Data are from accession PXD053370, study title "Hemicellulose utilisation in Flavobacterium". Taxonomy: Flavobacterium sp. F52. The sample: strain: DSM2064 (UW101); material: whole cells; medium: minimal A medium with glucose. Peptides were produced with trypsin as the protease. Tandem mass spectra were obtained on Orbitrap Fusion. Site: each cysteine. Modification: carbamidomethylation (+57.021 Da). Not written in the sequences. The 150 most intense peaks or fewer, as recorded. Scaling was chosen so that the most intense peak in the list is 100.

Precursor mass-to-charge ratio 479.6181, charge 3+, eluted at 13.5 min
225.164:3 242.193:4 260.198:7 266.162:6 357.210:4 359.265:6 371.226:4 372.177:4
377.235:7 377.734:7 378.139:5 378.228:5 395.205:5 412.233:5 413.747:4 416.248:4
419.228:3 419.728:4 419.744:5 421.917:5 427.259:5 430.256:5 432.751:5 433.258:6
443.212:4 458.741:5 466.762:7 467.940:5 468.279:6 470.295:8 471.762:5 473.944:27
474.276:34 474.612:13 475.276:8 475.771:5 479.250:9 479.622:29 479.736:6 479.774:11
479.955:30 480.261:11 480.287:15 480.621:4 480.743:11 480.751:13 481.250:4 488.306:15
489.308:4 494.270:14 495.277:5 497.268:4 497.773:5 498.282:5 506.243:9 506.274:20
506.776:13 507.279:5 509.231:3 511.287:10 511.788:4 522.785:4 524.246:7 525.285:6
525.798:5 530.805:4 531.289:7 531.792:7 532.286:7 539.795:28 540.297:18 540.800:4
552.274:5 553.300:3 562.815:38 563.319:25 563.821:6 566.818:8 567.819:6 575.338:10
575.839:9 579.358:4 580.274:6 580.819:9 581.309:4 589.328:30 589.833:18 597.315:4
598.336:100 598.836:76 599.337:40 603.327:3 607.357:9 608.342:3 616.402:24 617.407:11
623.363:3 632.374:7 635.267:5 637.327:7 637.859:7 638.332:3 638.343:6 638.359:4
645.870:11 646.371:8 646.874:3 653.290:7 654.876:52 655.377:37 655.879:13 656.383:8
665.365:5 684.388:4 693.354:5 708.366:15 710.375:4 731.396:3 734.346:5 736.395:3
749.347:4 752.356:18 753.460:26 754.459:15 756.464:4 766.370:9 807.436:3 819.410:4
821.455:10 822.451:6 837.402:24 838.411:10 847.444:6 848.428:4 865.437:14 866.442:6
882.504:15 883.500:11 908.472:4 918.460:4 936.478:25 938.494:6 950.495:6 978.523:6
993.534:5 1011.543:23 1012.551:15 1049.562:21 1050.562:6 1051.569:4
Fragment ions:
260.198 → y2
359.265 → y3
488.306 → y4
616.402 → y5
753.460 → y6
377.235 → y6(2+)
882.504 → y7
1011.543 → y8
506.274 → y8(2+)
562.815 → y9(2+)
598.336 → y10(2+)
654.876 → y11(2+)
684.388 → b6
821.455 → b7
539.795 → b9(2+)
589.328 → b10(2+)
645.870 → b11(2+)
470.295 → y4-H2O
432.751 → y7-H2O(2+)
993.534 → y8-H2O
497.268 → y8-H2O(2+)
466.762 → b8-NH3(2+)
531.289 → b9-NH3(2+)
580.819 → b10-NH3(2+)
473.944 → p-NH3(3+)
479.622 → p(3+)
266.162 → int(HK)
357.210 → int(KEV)
372.177 → int(IEE)
395.205 → int(EHK)
443.212 → int(AIEE)
494.270 → int(HKEV)
509.231 → int(IEEH)
524.246 → int(EEHK)
377.734 → y6(2+) M+1
474.276 → p-NH3(3+) M+1
474.612 → p-NH3(3+) M+2
479.955 → p(3+) M+1
480.287 → p(3+) M+2
480.621 → p(3+) M+3
489.308 → y4 M+1
495.277 → int(HKEV) M+1
497.773 → y8-H2O(2+) M+1
506.776 → y8(2+) M+1
507.279 → y8(2+) M+2
531.792 → b9-NH3(2+) M+1
540.297 → b9(2+) M+1
540.800 → b9(2+) M+2
563.319 → y9(2+) M+1
563.821 → y9(2+) M+2
589.833 → b10(2+) M+1
598.836 → y10(2+) M+1
599.337 → y10(2+) M+2
617.407 → y5 M+1
646.371 → b11(2+) M+1
646.874 → b11(2+) M+2
655.377 → y11(2+) M+1
655.879 → y11(2+) M+2
656.383 → y11(2+) M+3
754.459 → y6 M+1
822.451 → b7 M+1
883.500 → y7 M+1
1012.551 → y8 M+1
First choice: KIAIEEHKEVIK (0.99)
Modifications: none
Elemental formula: C65H113N17O19
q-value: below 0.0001
Order not shown by the fragments: none